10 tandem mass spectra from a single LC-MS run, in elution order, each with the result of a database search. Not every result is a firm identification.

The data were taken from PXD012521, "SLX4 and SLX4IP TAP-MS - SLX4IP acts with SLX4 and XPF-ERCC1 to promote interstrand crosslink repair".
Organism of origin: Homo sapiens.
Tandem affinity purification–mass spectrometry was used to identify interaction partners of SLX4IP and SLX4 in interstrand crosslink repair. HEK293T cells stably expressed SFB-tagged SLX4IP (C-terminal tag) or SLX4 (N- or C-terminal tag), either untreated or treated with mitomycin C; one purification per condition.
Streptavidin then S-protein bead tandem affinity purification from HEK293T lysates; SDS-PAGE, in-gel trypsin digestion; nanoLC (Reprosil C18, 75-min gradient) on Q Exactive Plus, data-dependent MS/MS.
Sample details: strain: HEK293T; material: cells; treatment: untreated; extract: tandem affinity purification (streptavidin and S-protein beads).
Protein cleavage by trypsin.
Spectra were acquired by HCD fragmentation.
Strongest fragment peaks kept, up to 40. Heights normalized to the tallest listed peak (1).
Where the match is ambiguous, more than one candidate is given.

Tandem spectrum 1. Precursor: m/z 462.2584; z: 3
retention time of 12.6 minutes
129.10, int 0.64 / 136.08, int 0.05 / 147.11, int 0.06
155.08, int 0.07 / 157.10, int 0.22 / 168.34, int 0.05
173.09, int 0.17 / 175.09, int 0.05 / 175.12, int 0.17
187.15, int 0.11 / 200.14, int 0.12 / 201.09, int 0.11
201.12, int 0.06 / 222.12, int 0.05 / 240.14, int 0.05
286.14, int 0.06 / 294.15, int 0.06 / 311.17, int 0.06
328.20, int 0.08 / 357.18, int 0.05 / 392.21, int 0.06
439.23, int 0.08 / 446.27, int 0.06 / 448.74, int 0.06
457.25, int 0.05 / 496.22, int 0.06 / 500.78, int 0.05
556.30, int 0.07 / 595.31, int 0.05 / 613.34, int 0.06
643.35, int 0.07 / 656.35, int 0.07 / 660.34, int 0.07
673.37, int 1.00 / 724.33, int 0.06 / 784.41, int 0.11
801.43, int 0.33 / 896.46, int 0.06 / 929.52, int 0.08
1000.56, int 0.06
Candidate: VGVEAKQP(ox)NSAIR, probability 0.70; anything else, probability 0.30
Ion assignments: a2 = 129.10, b2 = 157.10, internal EA-CO = 173.09, y1 = 175.12, internal AK = 200.14, internal EA = 201.09, internal GVE = 286.14, internal AKQ = 328.20, internal GVEA = 357.18, y7-H2O++ = 392.21, y4 = 446.27, internal EAKQ = 457.25, y9++ = 500.78, y10-H2O++ = 556.30, y12++ = 643.35, y6-NH3 = 656.35, y6 = 673.37, y7-NH3 = 784.41, y7 = 801.43, y8 = 929.52, y9 = 1000.56

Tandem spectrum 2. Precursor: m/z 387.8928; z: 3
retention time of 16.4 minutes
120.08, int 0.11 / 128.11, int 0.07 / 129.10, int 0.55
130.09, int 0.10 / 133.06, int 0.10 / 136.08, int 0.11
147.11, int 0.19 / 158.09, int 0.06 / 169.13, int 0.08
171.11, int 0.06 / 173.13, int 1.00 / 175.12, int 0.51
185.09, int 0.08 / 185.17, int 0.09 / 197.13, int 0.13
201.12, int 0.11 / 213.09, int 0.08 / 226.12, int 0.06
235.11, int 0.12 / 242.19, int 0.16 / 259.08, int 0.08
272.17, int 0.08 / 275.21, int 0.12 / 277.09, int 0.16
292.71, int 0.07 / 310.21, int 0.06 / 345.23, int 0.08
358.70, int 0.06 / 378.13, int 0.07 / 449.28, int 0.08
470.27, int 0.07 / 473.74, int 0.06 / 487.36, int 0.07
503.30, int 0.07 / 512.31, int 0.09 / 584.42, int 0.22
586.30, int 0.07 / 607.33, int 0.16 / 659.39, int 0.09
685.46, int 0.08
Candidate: SIM(ox)ETPVLKK, probability 0.99
Chemical formula: C51H92N12O16S
Precursor mass error: +7.8 ppm
From protein: Structure-specific endonuclease subunit SLX4 (SLX4, Q8IY92)
Protein's organism: Homo sapiens
Peptide ends: one end was not made by the enzyme
Residues the ladder does not order: S1-I2, V7-L8
Ion assignments: y1-H2O = 129.10, y1-NH3 = 130.09, y1 = 147.11, a2 = 173.13, b2 = 201.12, y7+++ = 272.17, y2 = 275.21, y5++ = 292.71, internal PVL = 310.21, internal M(ox)ET = 378.13, y4 = 487.36, y5 = 584.42, y6 = 685.46

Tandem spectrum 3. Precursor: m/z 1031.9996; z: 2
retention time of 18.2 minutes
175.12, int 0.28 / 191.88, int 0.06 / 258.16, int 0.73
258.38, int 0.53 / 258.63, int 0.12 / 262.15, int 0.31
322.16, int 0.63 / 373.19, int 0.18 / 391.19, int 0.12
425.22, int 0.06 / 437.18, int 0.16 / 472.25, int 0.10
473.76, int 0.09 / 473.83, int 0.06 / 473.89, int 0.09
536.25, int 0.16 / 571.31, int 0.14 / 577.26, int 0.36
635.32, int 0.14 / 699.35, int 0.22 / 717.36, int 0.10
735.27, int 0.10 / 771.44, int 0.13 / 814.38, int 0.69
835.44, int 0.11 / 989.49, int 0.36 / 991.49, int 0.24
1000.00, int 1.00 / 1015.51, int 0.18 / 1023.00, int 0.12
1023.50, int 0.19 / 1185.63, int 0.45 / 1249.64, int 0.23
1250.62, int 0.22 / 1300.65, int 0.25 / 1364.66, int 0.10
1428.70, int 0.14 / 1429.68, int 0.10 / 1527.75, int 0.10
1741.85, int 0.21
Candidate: KAGGQEQN(deam)GTQQSIVVDM(ox)R, probability 0.90
Chemical formula: C82H139N27O33S
Precursor mass error: +4.7 ppm
From protein: DNA repair endonuclease XPF (ERCC4, Q92889)
Protein's organism: Homo sapiens
Residues the ladder does not order: K1-Q7, G9-Q12, S13-I14
Ion assignments: y1 = 175.12, y2-CH4SO = 258.16, y2 = 322.16, y3-CH4SO = 373.19, b5-NH3 = 425.22, y3 = 437.18, y4-CH4SO = 472.25, y4 = 536.25, y5 = 635.32, b7 = 699.35, y7-CH4SO = 771.44, b8 = 814.38, y7 = 835.44, prec-CH4SO++ = 1000.00, prec-H2O++ = 1023.00, prec-NH3++ = 1023.50, y11-CH4SO = 1185.63, y11 = 1249.64, y12 = 1364.66, b15 = 1527.75, b17 = 1741.85

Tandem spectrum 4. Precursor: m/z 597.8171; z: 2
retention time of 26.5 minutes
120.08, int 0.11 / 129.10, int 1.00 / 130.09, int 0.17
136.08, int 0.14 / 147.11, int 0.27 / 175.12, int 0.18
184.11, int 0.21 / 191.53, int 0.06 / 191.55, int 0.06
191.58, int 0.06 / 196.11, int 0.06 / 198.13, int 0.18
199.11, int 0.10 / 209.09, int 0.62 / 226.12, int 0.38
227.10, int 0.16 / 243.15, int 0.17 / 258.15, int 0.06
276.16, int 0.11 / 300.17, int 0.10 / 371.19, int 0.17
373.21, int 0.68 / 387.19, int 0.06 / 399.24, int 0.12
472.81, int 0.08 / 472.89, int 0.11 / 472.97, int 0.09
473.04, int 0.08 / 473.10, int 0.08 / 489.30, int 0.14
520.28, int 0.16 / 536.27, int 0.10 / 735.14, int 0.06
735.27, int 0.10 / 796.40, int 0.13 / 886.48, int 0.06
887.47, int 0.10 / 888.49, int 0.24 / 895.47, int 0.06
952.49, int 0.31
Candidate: NKGVLM(diox)FPEK, probability 0.90
Chemical formula: C53H87N13O16S
Precursor mass error: +6.9 ppm
From protein: Structure-specific endonuclease subunit SLX4 (SLX4, Q8IY92)
Protein's organism: Homo sapiens
Residues the ladder does not order: N1-K2, L5-M6
Ion assignments: F immonium = 120.08, y1-H2O = 129.10, y1-NH3 = 130.09, y1 = 147.11, b2-NH3 = 226.12, b2 = 243.15, y2-H2O = 258.15, y2 = 276.16, b3 = 300.17, y3 = 373.21, b4 = 399.24, y4 = 520.28, y6 = 796.40, y7 = 895.47, y8 = 952.49

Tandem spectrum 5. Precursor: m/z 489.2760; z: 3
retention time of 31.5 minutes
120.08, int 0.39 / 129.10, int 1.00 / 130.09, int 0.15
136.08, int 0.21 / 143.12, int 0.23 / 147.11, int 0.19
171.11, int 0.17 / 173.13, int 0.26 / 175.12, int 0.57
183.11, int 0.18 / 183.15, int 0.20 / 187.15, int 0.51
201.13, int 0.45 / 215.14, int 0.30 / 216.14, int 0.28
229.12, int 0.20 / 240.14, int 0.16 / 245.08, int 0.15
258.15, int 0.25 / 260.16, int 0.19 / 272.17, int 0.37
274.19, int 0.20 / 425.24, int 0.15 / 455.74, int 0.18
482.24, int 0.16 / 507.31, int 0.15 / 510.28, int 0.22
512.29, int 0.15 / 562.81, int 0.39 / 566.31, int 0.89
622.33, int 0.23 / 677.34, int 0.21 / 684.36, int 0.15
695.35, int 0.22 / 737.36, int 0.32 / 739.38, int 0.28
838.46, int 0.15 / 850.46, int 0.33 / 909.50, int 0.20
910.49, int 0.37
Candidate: (fo)-SILTLSKEPGHQK, probability 0.30; S(fo)ILTLSKEPGHQK, probability 0.30; anything else, probability 0.40
Ion assignments, taking the likeliest candidate: y1-H2O = 129.10, y1-NH3 = 130.09, y1 = 147.11, a2 = 201.13, b2 = 229.12, y2-NH3 = 258.15, b4-H2O = 425.24, y8++ = 455.74, y9++ = 512.29, y10++ = 562.81, y5 = 566.31, y6-H2O = 677.34, y6 = 695.35, y8 = 910.49

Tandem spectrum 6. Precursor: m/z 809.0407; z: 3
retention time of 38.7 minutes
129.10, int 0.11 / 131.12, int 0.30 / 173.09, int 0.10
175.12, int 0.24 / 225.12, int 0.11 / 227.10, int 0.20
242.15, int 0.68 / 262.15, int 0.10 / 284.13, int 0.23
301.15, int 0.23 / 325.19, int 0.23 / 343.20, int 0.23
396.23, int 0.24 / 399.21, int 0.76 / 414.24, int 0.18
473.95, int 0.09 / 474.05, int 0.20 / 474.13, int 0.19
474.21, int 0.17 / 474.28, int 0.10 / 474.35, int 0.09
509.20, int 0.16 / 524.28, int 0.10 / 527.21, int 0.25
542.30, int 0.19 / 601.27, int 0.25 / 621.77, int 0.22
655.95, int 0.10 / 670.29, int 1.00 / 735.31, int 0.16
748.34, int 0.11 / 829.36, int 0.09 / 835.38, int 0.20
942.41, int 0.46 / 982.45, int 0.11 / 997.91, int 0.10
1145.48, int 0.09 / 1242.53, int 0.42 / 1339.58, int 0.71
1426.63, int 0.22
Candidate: LQTAQPEGSSSPPM(diox)FSFSDHSR, probability 0.90
Chemical formula: C102H153N29O38S
Precursor mass error: +14.4 ppm
From protein: Structure-specific endonuclease subunit SLX4 (SLX4, Q8IY92)
Protein's organism: Homo sapiens
Residues the ladder does not order: L1-Q2, P6-E7, G8-S10, S18-D19
Ion assignments: internal TA = 173.09, y1 = 175.12, b2-NH3 = 225.12, internal PE = 227.10, b2 = 242.15, y2 = 262.15, internal PEG = 284.13, internal QTA = 301.15, b3-H2O = 325.19, b3 = 343.20, b4-H2O = 396.23, y3 = 399.21, b4 = 414.24, b5-H2O = 524.28, b5 = 542.30, y5 = 601.27, y10++ = 621.77, y11++ = 670.29, y6 = 748.34, y15++ = 829.36, y7 = 835.38, y17++ = 942.41, y8 = 982.45, y18-NH3++ = 997.91, y9 = 1145.48, y10 = 1242.53, y11 = 1339.58, y12 = 1426.63

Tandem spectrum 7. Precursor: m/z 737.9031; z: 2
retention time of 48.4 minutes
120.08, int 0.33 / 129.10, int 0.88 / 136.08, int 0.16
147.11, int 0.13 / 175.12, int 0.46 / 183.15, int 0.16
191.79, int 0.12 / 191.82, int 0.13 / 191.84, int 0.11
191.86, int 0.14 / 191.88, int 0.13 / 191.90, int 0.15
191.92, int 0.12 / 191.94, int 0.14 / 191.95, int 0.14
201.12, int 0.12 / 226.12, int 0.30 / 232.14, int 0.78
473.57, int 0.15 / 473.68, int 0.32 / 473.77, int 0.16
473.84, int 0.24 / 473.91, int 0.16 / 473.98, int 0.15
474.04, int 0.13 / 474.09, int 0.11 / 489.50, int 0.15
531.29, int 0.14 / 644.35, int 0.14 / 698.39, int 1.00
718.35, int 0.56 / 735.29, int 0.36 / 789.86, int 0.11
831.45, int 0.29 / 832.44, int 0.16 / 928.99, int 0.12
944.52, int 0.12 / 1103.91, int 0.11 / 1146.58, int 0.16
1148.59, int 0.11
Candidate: KSISDLIGSLNN(deam)GR, probability 0.90
Chemical formula: C61H107N19O23
Precursor mass error: +8.8 ppm
From protein: DNA repair endonuclease XPF (ERCC4, Q92889)
Protein's organism: Homo sapiens
Residues the ladder does not order: K1-I3, S4-D5, G8-N12
Ion assignments: y1 = 175.12, y2 = 232.14, y7 = 718.35, y9 = 944.52, y11 = 1146.58

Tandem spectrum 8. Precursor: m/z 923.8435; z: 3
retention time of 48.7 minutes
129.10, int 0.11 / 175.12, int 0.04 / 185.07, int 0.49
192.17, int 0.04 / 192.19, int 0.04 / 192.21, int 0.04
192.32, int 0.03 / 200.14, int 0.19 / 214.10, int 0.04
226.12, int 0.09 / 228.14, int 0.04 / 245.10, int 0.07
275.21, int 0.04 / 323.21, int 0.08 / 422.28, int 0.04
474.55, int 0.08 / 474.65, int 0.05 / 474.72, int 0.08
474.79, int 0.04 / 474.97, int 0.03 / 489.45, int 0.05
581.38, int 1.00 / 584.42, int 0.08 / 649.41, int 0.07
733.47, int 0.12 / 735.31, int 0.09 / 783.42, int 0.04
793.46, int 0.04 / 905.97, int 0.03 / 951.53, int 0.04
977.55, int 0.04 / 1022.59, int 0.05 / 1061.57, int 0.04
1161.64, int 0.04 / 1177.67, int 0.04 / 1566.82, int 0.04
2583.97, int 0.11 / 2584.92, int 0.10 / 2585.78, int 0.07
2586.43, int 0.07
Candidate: NLPPKVPITPM(ox)PQYSIM(diox)ETPVLKK, probability 0.30; anything else, probability 0.70
Ion assignments: y1-H2O = 129.10, a2 = 200.14, b2 = 228.14, y2 = 275.21, y5 = 584.42, b6 = 649.41, y13++ = 783.42, y8 = 977.55, y10 = 1177.67

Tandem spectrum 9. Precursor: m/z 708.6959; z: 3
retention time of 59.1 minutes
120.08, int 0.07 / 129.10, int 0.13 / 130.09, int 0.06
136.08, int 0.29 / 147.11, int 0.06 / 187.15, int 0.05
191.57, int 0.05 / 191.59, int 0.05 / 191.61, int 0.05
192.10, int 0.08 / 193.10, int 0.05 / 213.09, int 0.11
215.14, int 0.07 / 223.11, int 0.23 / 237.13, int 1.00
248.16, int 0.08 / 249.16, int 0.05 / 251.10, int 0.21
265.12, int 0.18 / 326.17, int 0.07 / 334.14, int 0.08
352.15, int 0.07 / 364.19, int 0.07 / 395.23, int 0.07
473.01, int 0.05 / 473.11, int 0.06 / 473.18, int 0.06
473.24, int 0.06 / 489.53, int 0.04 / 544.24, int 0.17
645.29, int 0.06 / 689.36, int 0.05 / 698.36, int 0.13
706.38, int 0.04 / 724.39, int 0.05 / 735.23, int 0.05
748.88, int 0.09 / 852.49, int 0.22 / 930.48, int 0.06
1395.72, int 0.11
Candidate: TYSYLTPDLW(diox)KETVFTK, probability 0.85; anything else, probability 0.15
Chemical formula: C100H146N20O31
Precursor mass error: +9.2 ppm
From protein: Small ribosomal subunit protein uS5 (RPS2, P15880)
Protein's organism: Homo sapiens
Residues the ladder does not order: T1-Y2, Y4-L5, P7-W10, E12-V14
Ion assignments: F immonium = 120.08, y1-H2O = 129.10, y1-NH3 = 130.09, Y immonium = 136.08, y1 = 147.11, internal LT-CO = 187.15, internal PD = 213.09, internal LT = 215.14, internal YS-CO = 223.11, a2 = 237.13, y2 = 248.16, internal YS = 251.10, b2 = 265.12, internal PDL = 326.17, b3-H2O = 334.14, b3 = 352.15, internal SYL = 364.19, y3 = 395.23, internal PDLW(diox) = 544.24, y11-H2O++ = 689.36, y11++ = 698.36, y6-H2O = 706.38, y6 = 724.39, y12++ = 748.88, y7 = 852.49, y15++ = 930.48, y11 = 1395.72

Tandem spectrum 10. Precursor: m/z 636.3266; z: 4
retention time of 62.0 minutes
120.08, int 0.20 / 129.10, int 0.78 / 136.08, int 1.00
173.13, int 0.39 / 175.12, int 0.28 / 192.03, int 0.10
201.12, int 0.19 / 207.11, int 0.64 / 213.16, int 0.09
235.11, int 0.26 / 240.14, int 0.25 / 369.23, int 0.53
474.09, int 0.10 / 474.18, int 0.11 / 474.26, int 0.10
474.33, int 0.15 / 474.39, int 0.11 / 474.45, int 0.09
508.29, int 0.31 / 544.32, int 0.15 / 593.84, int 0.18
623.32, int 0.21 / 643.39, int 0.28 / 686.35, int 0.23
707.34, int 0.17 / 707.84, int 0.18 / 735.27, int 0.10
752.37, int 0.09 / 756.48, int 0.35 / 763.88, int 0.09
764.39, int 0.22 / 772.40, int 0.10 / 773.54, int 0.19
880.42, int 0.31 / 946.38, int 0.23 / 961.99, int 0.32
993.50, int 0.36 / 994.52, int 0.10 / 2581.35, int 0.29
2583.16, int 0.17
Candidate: AYEQKPADLLM(diox)EKLEQDFVSR, probability 0.40; anything else, probability 0.60
Ion assignments: F immonium = 120.08, Y immonium = 136.08, y1 = 175.12, a2 = 207.11, b2 = 235.11, y4 = 508.29, y5 = 623.32, y11++ = 707.34, y11++ iso1 = 707.84, y12++ = 763.88, y7 = 880.42, y16++ = 961.99, y8 = 993.50